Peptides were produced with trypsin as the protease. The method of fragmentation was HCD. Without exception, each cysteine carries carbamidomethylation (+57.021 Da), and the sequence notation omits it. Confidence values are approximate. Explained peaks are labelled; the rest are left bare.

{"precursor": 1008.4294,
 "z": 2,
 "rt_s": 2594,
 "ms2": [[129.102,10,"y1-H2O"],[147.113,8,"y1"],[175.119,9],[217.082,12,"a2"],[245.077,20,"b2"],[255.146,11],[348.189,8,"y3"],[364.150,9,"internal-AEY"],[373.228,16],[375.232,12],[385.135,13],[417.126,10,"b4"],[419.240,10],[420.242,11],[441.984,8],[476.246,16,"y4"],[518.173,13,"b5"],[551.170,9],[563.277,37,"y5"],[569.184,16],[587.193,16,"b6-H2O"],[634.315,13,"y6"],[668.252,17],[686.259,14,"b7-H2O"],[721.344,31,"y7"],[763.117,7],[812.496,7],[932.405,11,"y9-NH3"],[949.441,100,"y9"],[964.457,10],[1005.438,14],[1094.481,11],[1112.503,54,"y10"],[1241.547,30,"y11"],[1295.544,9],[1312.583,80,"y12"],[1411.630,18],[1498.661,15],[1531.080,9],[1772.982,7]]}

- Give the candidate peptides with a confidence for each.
  1) DEN[Deamidated]GTSVAEYPMSASQSNK (99%)

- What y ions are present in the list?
  y1, y3, y4, y5, y6, y7, y9, y10, y11 and y12.